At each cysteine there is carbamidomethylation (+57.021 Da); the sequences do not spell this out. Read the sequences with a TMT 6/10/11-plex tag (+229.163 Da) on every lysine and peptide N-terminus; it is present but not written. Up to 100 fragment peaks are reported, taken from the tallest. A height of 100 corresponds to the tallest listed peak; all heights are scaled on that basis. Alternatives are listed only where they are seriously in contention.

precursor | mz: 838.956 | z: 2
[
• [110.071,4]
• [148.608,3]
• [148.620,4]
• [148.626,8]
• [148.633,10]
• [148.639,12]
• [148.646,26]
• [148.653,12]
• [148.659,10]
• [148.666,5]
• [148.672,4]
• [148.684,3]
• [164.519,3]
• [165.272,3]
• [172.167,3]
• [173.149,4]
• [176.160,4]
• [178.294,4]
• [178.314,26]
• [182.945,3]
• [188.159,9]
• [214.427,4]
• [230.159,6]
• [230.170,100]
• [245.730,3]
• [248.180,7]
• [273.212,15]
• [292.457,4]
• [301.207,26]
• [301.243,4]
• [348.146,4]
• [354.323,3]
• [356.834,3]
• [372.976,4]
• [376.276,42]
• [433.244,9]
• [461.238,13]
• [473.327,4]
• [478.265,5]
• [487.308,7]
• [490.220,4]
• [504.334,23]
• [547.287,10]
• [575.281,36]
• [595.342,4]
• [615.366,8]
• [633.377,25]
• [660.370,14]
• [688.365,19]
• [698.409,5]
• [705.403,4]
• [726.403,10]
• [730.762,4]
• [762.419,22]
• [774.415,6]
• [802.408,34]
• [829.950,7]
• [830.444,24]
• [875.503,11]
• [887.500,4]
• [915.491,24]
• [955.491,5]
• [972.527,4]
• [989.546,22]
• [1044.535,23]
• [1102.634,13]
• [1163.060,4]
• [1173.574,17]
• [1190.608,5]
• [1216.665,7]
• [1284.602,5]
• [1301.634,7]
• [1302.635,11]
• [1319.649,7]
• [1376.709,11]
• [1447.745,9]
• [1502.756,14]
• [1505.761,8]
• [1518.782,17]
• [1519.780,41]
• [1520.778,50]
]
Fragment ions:
  230.170 whole tag
  376.276 y1
  575.281 b3
  802.408 b5
  301.207 b1
  633.377 y3
  830.444 parent-NH3²⁺
  915.491 b6
  1044.535 b7
  504.334 y2
  989.546 y6
  762.419 y4
  688.365 b4
  1173.574 b8
  273.212 a1
  660.370 a4
  461.238 b2
  1102.634 y7
  875.503 y5
  1302.635 b9+i
  1376.709 y9
  547.287 a3
  433.244 a2
  615.366 y3-H2O
  829.950 parent-H2O²⁺
  1216.665 y8
  1301.634 b9
  487.308 y2-NH3
  774.415 a5
  1284.602 b9-NH3
  887.500 a6
  972.527 y6-NH3
ID: ACNLNLEEQK
Conf.: 0.99
Modified residues: only the fixed ones
Monoisotopic mass: 1675.8969 Da
Explained intensity: 60%
Bond coverage: 9 of 9
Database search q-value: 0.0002
Order not fixed by the main ion series: none

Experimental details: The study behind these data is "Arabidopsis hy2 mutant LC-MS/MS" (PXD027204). Organism: Arabidopsis thaliana. Seedlings lysed in urea/SDS buffer, FASP digestion, TMT6 labelling, offline pre-fractionation on Ultimate 3000, nano-LC-MS/MS on Orbitrap Fusion Lumos with EASY-nLC; Proteome Discoverer 2.1 and Scaffold Q+. Sample details: strain: Col-4; material: seedlings; genotype: wild type; medium: half-strength Murashige and Skoog, 1% sucrose, agar; fraction: 5. The digest was prepared with trypsin. Instrument: Orbitrap Fusion Lumos (fragmentation by HCD).